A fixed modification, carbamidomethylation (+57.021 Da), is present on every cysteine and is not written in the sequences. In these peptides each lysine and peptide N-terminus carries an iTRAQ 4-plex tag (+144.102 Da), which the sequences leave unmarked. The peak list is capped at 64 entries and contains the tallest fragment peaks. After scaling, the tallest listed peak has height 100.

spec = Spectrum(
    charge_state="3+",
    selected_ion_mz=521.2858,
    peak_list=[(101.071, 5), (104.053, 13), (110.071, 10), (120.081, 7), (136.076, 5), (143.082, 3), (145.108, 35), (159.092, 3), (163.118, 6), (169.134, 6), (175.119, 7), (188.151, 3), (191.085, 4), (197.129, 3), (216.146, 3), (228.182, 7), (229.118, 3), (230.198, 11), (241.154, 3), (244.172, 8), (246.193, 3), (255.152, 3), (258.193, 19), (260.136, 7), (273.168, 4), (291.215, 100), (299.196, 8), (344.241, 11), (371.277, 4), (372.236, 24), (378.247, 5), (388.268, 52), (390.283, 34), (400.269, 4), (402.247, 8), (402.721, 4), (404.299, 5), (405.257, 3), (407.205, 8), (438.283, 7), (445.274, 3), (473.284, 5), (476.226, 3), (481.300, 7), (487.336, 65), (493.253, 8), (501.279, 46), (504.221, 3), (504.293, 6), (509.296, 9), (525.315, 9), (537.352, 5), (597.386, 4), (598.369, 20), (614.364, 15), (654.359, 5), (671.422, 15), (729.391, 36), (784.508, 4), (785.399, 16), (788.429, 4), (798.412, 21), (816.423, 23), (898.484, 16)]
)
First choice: LNHLCGADFVK
Match confidence: 99%
Molecular formula: C64[13C]6H112N18[15N]2O18S
Matched intensity: 34%
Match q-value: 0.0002
Observed mass: 1560.836 Da
Order taken from the database: L4-D8
Peak annotations: 110.07 (Imm-H), 120.08 (Imm-F), 145.11 (tag ion), 230.20 (a1), 255.15 (b3++), 258.19 (b1), 291.22 (y1), 344.24 (a2), 372.24 (b2), 390.28 (y2), 481.30 (a3), 509.30 (b3), 537.35 (y3)

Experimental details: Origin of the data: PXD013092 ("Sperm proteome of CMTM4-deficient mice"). Biological source: Mus musculus. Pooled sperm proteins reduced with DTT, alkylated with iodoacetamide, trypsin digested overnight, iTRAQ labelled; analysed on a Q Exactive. The sample: material: sperm; itraq mix: Cmtm4 knockout and wild type. Digestion was done with trypsin. The instrument was Q Exactive.